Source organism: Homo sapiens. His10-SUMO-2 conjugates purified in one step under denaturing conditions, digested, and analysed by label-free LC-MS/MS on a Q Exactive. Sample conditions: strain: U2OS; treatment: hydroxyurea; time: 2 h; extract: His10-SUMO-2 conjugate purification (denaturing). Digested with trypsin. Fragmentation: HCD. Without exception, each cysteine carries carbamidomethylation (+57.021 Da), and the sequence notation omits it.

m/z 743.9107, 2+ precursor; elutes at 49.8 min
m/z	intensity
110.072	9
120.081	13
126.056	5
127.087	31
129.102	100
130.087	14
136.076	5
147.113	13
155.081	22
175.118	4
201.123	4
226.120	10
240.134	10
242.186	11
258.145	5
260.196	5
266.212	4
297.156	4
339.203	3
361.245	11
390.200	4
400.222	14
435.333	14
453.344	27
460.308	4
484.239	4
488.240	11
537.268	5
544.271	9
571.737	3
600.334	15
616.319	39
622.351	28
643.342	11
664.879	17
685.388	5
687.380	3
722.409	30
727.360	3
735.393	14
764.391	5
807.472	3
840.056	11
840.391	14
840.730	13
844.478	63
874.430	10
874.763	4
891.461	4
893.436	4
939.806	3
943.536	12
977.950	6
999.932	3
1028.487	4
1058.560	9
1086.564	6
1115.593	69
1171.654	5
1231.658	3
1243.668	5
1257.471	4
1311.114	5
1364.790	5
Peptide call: (carb)-SLKGDVPASEVTLK
Conf.: 99%
Modified residues: carbamylation on the N-terminus
Molecular formula: C64H111N17O23
Monoisotopic mass: 1485.8039 Da
Intensity explained: 48%
Protein match: Zinc finger protein 532 (ZNF532, Q9HCE3)
Residues: 109-122
Organism: Homo sapiens
Precursor neutral mass: 1485.807 Da
Order taken from the database: S1-L2, P7-E10
Annotation:
* 147.11 = y(1)
* 260.20 = y(2)
* 361.25 = y(3)
* 460.31 = y(4)
* 844.48 = y(8)
* 943.54 = y(9)
* 1058.56 = y(10)
* 1115.59 = y(11)
* 1243.67 = y(12)
* 622.35 = y(12)++
* 544.27 = b(5)
* 643.34 = b(6)
* 129.10 = y(1)-H2O
* 130.09 = y(1)-NH3
* 242.19 = y(2)-H2O
* 226.12 = b(2)-H2O
* 735.39 = parent-NH3++
* 484.24 = PASEV internal